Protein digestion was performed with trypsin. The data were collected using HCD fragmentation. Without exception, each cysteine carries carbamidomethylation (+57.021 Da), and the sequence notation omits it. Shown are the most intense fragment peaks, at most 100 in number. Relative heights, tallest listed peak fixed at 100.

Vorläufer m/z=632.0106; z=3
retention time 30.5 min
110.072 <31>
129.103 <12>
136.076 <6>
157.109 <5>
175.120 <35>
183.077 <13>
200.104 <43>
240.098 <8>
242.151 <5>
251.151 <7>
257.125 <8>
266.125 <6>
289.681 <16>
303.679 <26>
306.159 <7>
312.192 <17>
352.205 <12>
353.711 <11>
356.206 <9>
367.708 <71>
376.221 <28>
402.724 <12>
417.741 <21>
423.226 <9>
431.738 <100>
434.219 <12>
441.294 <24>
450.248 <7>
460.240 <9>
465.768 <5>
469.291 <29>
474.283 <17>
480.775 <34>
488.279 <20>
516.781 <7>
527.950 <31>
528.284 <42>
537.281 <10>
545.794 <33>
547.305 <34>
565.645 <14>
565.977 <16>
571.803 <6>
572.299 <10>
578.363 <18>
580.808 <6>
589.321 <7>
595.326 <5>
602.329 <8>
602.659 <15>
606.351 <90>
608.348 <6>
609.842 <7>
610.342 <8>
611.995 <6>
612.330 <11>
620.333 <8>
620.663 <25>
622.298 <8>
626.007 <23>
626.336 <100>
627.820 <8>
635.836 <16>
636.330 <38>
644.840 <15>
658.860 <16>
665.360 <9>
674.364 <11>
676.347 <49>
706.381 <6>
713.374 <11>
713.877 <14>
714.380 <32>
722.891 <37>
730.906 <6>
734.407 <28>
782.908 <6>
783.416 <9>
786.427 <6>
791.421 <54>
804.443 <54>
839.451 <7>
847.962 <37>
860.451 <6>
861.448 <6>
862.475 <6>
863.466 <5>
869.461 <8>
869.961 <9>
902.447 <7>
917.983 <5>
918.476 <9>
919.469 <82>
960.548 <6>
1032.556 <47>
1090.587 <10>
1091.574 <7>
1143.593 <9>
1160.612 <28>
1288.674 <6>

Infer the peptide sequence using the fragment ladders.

Given a precursor m/z of 632.0106 and a charge of 3+, the neutral mass equals 1893.010 Da.

y series (read from the C-terminus; start 19.018, water plus a proton):
y1 175.120: +156.102 = R
y2 306.159: +131.039 = M
y3 434.219: +128.060 = Q
y4 547.305: +113.086 = L/I
y5 676.347: +129.042 = E
y6 804.443: +128.096 = K
y7 919.469: +115.026 = D
y8 1032.556: +113.087 = L/I
y9 1160.612: +128.056 = Q
y10 1288.674: +128.062 = Q
What is left from the last y ion to MH+: 605.34 = a gap (residues unknown)

b series, N-terminal end first, starting from the mass of a proton (1.007):
b 356.206: +355.199 = a gap (residues unknown)
b 469.291: +113.085 = L/I
b 606.351: +137.060 = H
b 734.407: +128.056 = Q
b 862.475: +128.068 = Q
b 1090.587: +228.112 = perhaps D + L/I, or E + V, or M + P (order unknown)

So far the sequence reads [355.199]LHQQLDKELQMR, with masses in place of the unread parts. Leu and Ile weigh the same, so both are written L.

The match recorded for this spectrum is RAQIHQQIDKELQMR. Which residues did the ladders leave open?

355.199: RAQ, 355.197 by calculation
The whole peptide comes to 1893.000 Da, against 1893.010 measured.

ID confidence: 99%
Annotated peaks: y1 = 175.120 | y2 = 306.159 | y3 = 434.219 | y4 = 547.305 | y5 = 676.347 | y6 = 804.443 | y6++ = 402.724 | y7 = 919.469 | y7++ = 460.240 | y8 = 1032.556 | y8++ = 516.781 | y9 = 1160.612 | y9++ = 580.808 | y10 = 1288.674 | y10++ = 644.840 | y11++ = 713.374 | y14++ = 869.461 | b3 = 356.206 | b4 = 469.291 | b5 = 606.351 | b5++ = 303.679 | b6 = 734.407 | b6++ = 367.708 | b7 = 862.475 | b7++ = 431.738 | b8++ = 488.279 | b9 = 1090.587 | b9++ = 545.794 | b10++ = 609.842 | b11++ = 674.364 | b12++ = 730.906 | b14++ = 860.451 | y1-H2O = 157.109 | y6-H2O = 786.427 | y7-NH3 = 902.447 | y9-NH3 = 1143.593 | y9-H2O++ = 571.803 | y9-NH3++ = 572.299 | y10-H2O++ = 635.836 | y10-NH3++ = 636.330 | b5-NH3 = 589.321 | b7-NH3++ = 423.226 | b9-NH3++ = 537.281 | b11-H2O++ = 665.360 | a4 = 441.294 | parent-H2O+++ = 626.007 | parent-NH3+++ = 626.336 | internal AQ = 200.104 | internal QI = 242.151 | internal IH = 251.151 | internal QQ = 257.125 | internal HQ = 266.125 | internal AQIH = 450.248 | imm. H = 110.072 | b10++ iso1 = 610.342 | y11++ iso1 = 713.877 | y14++ iso1 = 869.961